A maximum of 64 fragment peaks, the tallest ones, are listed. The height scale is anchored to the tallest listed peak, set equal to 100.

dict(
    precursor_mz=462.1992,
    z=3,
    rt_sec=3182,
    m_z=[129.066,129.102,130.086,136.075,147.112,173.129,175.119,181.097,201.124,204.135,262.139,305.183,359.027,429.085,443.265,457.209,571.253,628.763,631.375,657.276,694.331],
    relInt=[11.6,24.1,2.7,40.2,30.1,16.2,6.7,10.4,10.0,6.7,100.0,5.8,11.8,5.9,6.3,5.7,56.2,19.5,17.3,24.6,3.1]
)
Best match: AGDGGNGC(+57.02)MSFRR
P(correct): 90%
Mods: carbamidomethylation on C8 | Elemental formula: C53H85N21O19S2 | Precursor error: -1.0 ppm | Explained intensity: 30% | Backbone bonds with an ion: 5 of 12 | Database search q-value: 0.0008 | Source protein: GTPase Obg (obg, Q88Q08) | Species: Pseudomonas putida
Peaks accounted for: 129.066 is b2, 175.119 is y1, 457.209 is y7 2+, 571.253 is y10 2+, 628.763 is y11 2+, 657.276 is y12 2+

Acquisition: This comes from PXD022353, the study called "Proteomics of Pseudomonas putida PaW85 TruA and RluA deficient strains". Sample organism: Pseudomonas putida KT2440. The sample: strain: PaW85 (KT2440 isogenic); material: whole cells; genotype: truA deletion; medium: M9 glucose + casamino acids; time: mid-log phase. The proteins underwent trypsin digestion. Source instrument: LTQ Orbitrap XL.